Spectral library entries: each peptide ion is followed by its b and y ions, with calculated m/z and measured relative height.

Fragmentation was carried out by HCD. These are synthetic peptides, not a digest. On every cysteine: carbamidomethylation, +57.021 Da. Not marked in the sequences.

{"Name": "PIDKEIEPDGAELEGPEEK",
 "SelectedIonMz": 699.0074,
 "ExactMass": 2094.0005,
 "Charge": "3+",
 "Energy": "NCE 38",
 "peaks": [[147.113,78,"y1"],[211.144,26,"b2"],[276.155,61,"y2"],[326.171,28,"b3"],[405.198,6,"y3"],[413.221,5,"b7^2"],[454.266,15,"b4"],[502.251,40,"y4"],[519.261,6,"b9^2"],[547.772,5,"b10^2"],[559.272,100,"y5"],[583.309,34,"b5"],[688.315,41,"y6"],[696.393,17,"b6"],[801.399,33,"y7"],[825.435,26,"b7"],[930.441,17,"y8"],[1001.479,8,"y9"],[1058.500,13,"y10"],[1173.527,10,"y11"],[1270.580,13,"y12"]]}

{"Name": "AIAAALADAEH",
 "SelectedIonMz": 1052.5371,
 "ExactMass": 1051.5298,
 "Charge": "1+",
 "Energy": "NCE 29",
 "peaks": [[156.077,41,"y1"],[185.128,5,"b2"],[256.166,23,"b3"],[285.119,19,"y2"],[327.203,45,"b4"],[356.156,42,"y3"],[398.240,100,"b5"],[471.183,57,"y4"],[511.324,59,"b6"],[542.221,70,"y5"],[582.361,27,"b7"],[655.305,45,"y6"],[697.388,43,"b8"],[726.342,28,"y7"],[768.425,36,"b9"],[797.379,22,"y8"],[868.416,25,"y9"],[897.468,22,"b10"]]}

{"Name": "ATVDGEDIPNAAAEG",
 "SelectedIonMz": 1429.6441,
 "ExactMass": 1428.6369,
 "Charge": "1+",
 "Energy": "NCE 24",
 "peaks": [[418.193,1,"y5"],[573.251,1,"b6"],[629.289,100,"y7"],[688.278,5,"b7"],[742.373,5,"y8"],[801.362,11,"b8"],[857.400,2,"y9"],[898.415,1,"b9"],[986.443,1,"y10"],[1012.458,2,"b10"],[1043.464,2,"y11"],[1083.495,10,"b11"],[1154.532,13,"b12"],[1158.491,1,"y12"],[1225.570,8,"b13"],[1257.559,1,"y13"],[1354.612,9,"b14"]]}

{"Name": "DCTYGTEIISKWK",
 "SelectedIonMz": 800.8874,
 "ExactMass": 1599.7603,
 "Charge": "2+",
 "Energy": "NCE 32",
 "peaks": [[147.113,41,"y1"],[276.065,53,"b2"],[333.192,30,"y2"],[377.113,30,"b3"],[461.287,16,"y3"],[548.319,48,"y4"],[612.835,11,"y10^2"],[661.403,33,"y5"],[663.359,18,"y11^2"],[743.374,16,"y12^2"],[774.487,17,"y6"],[903.530,15,"y7"],[1004.578,27,"y8"],[1061.599,100,"y9"],[1224.662,54,"y10"],[1325.710,31,"y11"]]}

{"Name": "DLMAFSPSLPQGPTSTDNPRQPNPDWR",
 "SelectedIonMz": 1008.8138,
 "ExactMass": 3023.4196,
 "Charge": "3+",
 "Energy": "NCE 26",
 "peaks": [[175.119,4,"y1"],[229.118,25,"b2"],[344.164,4,"y5^2"],[360.159,40,"b3"],[361.198,39,"y2"],[431.196,33,"b4"],[578.264,10,"b5"],[640.318,5,"y10^2"],[665.296,14,"b6"],[784.374,6,"y6"],[890.922,6,"y15^2"],[919.432,7,"y16^2"],[962.465,4,"b9"],[1031.988,94,"y18^2"],[1088.530,7,"y19^2"],[1132.046,7,"y20^2"],[1180.573,100,"y21^2"],[1224.089,58,"y22^2"],[1279.629,6,"y10"],[1297.623,35,"y23^2"],[1333.141,13,"y24^2"]]}

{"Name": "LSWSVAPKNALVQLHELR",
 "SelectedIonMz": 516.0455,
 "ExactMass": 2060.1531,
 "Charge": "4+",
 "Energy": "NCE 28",
 "peaks": [[175.119,8,"y1"],[201.123,44,"b2"],[277.656,10,"y4^2"],[288.203,14,"y2"],[334.198,9,"y5^2"],[387.203,3,"b3"],[398.227,10,"y6^2"],[398.231,10,"y10^3"],[417.246,13,"y3"],[447.761,11,"y7^2"],[473.281,18,"y12^3"],[496.960,23,"y13^3"],[504.303,3,"y8^2"],[527.788,3,"b10^2"],[529.982,12,"y14^3"],[539.822,7,"y9^2"],[554.305,37,"y4"],[558.993,59,"y15^3"],[596.844,11,"y10^2"],[621.020,100,"y16^3"],[650.030,100,"y17^3"],[660.891,7,"y11^2"],[667.389,27,"y5"],[709.417,67,"y12^2"],[744.936,44,"y13^2"],[794.470,18,"y14^2"],[795.447,35,"y6"],[837.986,44,"y15^2"],[894.516,18,"y7"],[1007.600,3,"y8"],[1054.568,3,"b10"],[1192.680,2,"y10"]]}

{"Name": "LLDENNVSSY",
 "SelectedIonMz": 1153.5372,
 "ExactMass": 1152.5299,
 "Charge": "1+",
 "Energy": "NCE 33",
 "peaks": [[182.081,8,"y1"],[227.175,40,"b2"],[269.113,12,"y2"],[342.202,68,"b3"],[356.145,15,"y3"],[471.245,45,"b4"],[585.288,59,"b5"],[699.331,100,"b6"],[798.399,85,"b7"],[885.431,9,"b8"]]}

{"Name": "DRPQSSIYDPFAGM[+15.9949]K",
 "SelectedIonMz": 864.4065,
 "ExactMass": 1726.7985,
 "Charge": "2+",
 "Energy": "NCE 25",
 "peaks": [[147.113,3,"y1"],[272.135,6,"b2"],[294.148,2,"y2"],[351.170,12,"y3"],[422.207,7,"y4"],[666.328,75,"y6"],[717.836,2,"b13^2"],[781.355,3,"y7"],[791.354,3,"b14^2"],[806.893,29,"y14^2"],[947.458,13,"b8"],[1062.485,100,"b9"],[1306.606,9,"b11"],[1377.643,8,"b12"],[1434.665,8,"b13"],[1456.678,2,"y13"],[1581.700,2,"b14"]]}

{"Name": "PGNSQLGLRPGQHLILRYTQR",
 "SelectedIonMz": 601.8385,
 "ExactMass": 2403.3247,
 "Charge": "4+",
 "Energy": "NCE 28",
 "peaks": [[155.081,13,"b2"],[175.119,5,"y1"],[269.124,9,"b3"],[356.156,3,"b4"],[462.257,4,"b9^2"],[462.265,4,"y11^3"],[484.215,2,"b5"],[546.650,2,"y13^3"],[584.344,5,"y14^3"],[603.352,22,"y15^3"],[641.046,18,"y16^3"],[683.732,14,"y17^3"],[712.743,23,"y18^3"],[741.420,7,"y12^2"],[744.078,4,"b20^3"],[750.757,40,"y19^3"],[769.765,100,"y20^3"]]}

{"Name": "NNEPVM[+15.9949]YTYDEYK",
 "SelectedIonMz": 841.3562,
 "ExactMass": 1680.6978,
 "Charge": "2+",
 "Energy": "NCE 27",
 "peaks": [[229.093,88,"b2"],[310.176,15,"y2"],[358.136,67,"b3"],[439.219,6,"y3"],[455.188,6,"b4"],[554.246,12,"y4"],[554.257,12,"b5"],[564.731,3,"y8^2"],[614.266,3,"y9^2"],[662.792,71,"y10^2"],[701.292,4,"b6"],[717.309,15,"y5"],[727.313,6,"y11^2"],[784.335,2,"y12^2"],[818.357,23,"y6"],[864.356,2,"b7"],[965.403,1,"b8"],[981.420,29,"y7"],[1128.455,27,"y8"],[1128.467,27,"b9"],[1227.524,8,"y9"],[1324.577,100,"y10"],[1453.619,10,"y11"],[1535.599,1,"b12"]]}

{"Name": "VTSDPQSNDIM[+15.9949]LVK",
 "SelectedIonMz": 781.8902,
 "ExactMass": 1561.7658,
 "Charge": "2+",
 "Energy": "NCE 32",
 "peaks": [[147.113,15,"y1"],[201.123,42,"b2"],[246.181,10,"y2"],[288.155,1,"b3"],[359.265,8,"y3"],[403.182,17,"b4"],[500.235,1,"b5"],[506.301,12,"y4"],[532.276,2,"y9^2"],[580.803,100,"y10^2"],[619.385,11,"y5"],[628.294,3,"b6"],[638.316,6,"y11^2"],[681.832,1,"y12^2"],[715.326,2,"b7"],[732.356,1,"y13^2"],[734.412,6,"y6"],[829.369,1,"b8"],[848.455,10,"y7"],[935.487,35,"y8"],[944.396,2,"b9"],[1057.480,1,"b10"],[1063.545,9,"y9"],[1160.598,48,"y10"],[1204.515,1,"b11"],[1275.625,4,"y11"],[1317.599,1,"b12"],[1362.657,10,"y12"],[1463.705,1,"y13"]]}

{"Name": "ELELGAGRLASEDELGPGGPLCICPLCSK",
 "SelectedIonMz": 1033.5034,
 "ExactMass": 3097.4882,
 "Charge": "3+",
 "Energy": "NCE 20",
 "peaks": [[147.113,4,"y1"],[234.145,10,"y2"],[243.134,5,"b2"],[372.177,8,"b3"],[394.175,15,"y3"],[485.261,4,"b4"],[507.260,2,"y4"],[604.312,41,"y5"],[613.319,3,"b6"],[624.301,23,"y10^2"],[652.812,12,"y11^2"],[671.336,4,"b13^2"],[729.849,100,"y13^2"],[735.857,17,"b14^2"],[758.359,68,"y14^2"],[764.343,36,"y6"],[792.399,6,"b15^2"],[814.901,13,"y15^2"],[820.910,10,"b16^2"],[826.442,3,"b8"],[869.436,2,"b17^2"],[877.427,13,"y7"],[879.423,4,"y16^2"],[897.947,6,"b18^2"],[926.458,17,"b19^2"],[936.936,3,"y17^2"],[974.984,2,"b20^2"],[1010.563,14,"b10"],[1031.526,6,"b21^2"],[1037.458,20,"y8"],[1044.974,3,"y19^2"],[1080.492,2,"y20^2"],[1097.595,4,"b11"],[1111.542,7,"b22^2"],[1150.542,3,"y9"],[1168.084,6,"b23^2"],[1215.085,2,"y22^2"],[1226.638,4,"b12"],[1243.595,7,"y23^2"],[1247.594,32,"y10"],[1248.099,7,"b24^2"],[1279.114,3,"y24^2"],[1304.616,8,"y11"],[1307.625,8,"y25^2"],[1341.664,5,"b13"],[1361.637,4,"y12"],[1364.167,3,"y26^2"],[1428.688,5,"y27^2"],[1458.690,20,"y13"],[1470.707,14,"b14"],[1515.712,16,"y14"],[1583.791,24,"b15"],[1640.813,29,"b16"],[1794.887,3,"b18"],[1851.908,4,"b19"]]}

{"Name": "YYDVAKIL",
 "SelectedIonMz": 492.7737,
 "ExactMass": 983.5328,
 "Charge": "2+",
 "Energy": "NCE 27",
 "peaks": [[132.102,18,"y1"],[245.186,12,"y2"],[327.134,38,"b2"],[370.684,1,"b6^2"],[373.281,26,"y3"],[411.242,4,"y7^2"],[427.226,1,"b7^2"],[442.161,39,"b3"],[444.318,32,"y4"],[541.229,6,"b4"],[543.386,21,"y5"],[612.266,9,"b5"],[658.413,100,"y6"],[740.361,5,"b6"],[821.477,30,"y7"],[853.445,12,"b7"]]}

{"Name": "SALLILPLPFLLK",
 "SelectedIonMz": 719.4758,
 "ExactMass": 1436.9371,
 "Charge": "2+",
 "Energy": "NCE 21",
 "peaks": [[147.113,2,"y1"],[159.076,2,"b2"],[260.197,1,"y2"],[272.160,33,"b3"],[373.281,1,"y3"],[385.245,45,"b4"],[414.273,1,"y7^2"],[470.815,2,"y8^2"],[498.329,49,"b5"],[527.357,1,"y9^2"],[611.413,27,"b6"],[617.402,5,"y5"],[640.441,2,"y11^2"],[708.465,1,"b7"],[730.486,1,"y6"],[821.549,1,"b8"],[827.539,100,"y7"],[940.623,56,"y8"],[1053.707,34,"y9"],[1065.671,1,"b10"],[1166.791,8,"y10"],[1178.755,1,"b11"],[1279.875,1,"y11"],[1291.839,1,"b12"]]}